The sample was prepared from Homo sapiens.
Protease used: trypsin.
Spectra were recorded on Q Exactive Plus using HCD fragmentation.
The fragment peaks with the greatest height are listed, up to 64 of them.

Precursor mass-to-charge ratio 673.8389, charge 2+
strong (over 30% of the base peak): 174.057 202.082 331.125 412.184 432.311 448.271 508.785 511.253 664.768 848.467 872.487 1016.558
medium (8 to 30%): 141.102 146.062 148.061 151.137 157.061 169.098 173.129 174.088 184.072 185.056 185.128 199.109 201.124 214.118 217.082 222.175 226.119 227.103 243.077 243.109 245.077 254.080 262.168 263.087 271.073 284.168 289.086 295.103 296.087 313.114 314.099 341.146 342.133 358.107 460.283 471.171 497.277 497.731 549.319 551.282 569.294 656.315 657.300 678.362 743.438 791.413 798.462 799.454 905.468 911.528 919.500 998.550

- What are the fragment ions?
  y1 +K(+4.03) 151.137
y2 +A 222.175
y4 +PE 448.271
y5 +T 549.319
y6 +E 678.362
y8 +GL 848.467
y9 +A 919.500
y10 +P 1016.558
y10^2+ 508.785
b2 +NS 202.082
b3 +E 331.125
y10-18 998.550
b2-18 184.072
b2-17 185.056
b3-18 313.114
b3-17 314.099
a2 174.088
int PAG 226.119
int PAGLET 569.294

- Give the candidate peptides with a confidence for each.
  NSEPAGLETPEAK(+4.03)
Probability correct: 0.99

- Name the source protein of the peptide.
  Bifunctional glutamate/proline--tRNA ligase (EPRS1, P07814), residues 890 to 902.

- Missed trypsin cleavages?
  Missed sites: 0.

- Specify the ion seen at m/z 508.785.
  m/z 508.785, ion y10^2+, the last 10 residues (PAGLETPEAK), charge 2+.